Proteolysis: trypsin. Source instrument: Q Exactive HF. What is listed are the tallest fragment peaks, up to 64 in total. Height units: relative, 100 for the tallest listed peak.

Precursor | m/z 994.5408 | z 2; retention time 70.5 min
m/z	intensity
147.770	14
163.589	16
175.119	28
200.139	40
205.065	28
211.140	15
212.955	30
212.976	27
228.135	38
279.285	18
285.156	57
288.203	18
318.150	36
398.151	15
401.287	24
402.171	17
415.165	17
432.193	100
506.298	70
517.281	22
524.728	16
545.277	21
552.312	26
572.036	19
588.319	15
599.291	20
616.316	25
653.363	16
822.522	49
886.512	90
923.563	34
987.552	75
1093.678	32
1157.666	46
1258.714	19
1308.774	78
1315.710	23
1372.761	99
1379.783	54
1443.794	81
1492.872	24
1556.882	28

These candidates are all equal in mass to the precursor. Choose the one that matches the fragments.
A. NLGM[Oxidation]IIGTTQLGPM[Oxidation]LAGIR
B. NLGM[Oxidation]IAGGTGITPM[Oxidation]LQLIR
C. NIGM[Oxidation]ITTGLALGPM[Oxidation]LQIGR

B
The b and y ion matches total 8 for A, 15 for B and 7 for C.

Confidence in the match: 99%
Peak labels: 175.119 = y1; 288.203 = y2; 401.287 = y3; 886.512 = y7; 987.552 = y8; 1157.666 = y10; 1258.714 = y11; 1372.761 = y13; 1443.794 = y14; 1556.882 = y15; 228.135 = b2; 285.156 = b3; 432.193 = b4; 545.277 = b5; 616.316 = b6; 822.522 = y7-CH4SO; 923.563 = y8-CH4SO; 1093.678 = y10-CH4SO; 415.165 = b4-NH3; 552.312 = b6-CH4SO; 599.291 = b6-NH3; 200.139 = a2; 517.281 = a5; 588.319 = a6; 205.065 = internal GM[Oxidation]; 318.150 = internal LGM[Oxidation]